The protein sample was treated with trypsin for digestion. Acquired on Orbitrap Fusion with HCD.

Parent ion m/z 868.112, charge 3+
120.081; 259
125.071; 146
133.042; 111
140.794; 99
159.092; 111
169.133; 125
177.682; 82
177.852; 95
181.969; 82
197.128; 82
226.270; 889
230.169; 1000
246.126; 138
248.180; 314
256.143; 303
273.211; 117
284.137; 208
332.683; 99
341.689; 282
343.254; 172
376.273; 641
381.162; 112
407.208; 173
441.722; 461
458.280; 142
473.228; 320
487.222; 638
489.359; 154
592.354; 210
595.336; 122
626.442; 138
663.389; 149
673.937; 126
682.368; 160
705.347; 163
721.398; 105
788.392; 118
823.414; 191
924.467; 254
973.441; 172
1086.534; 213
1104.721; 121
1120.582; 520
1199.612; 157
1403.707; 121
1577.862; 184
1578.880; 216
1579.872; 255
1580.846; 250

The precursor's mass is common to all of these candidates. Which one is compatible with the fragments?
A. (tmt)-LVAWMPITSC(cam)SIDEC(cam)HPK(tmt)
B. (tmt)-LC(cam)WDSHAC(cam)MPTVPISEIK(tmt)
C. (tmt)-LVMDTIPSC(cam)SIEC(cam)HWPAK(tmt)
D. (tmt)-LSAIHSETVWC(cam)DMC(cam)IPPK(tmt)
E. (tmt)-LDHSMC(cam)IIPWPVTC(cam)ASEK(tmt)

Candidate E. b and y ion matches: 2 for A, 4 for B, 2 for C, 2 for D and 17 for E.

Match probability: 0.99
Annotation:
y1 376.273
y3 592.354
y4 663.389
y5 823.414
y6 924.467
y8 1120.582
y10 1403.707
b1 343.254
b2 458.280
b3 595.336
b4 682.368
b4^2+ 341.689
b5^2+ 407.208
b6 973.441
b6^2+ 487.222
b7 1086.534
b8 1199.612
b4-18^2+ 332.683
int(PV-28) 169.133
int(PV) 197.128
int(PW-28) 256.143
int(PW) 284.137
immonium C(cam) 133.042
immonium W 159.092
cleaved tag 230.169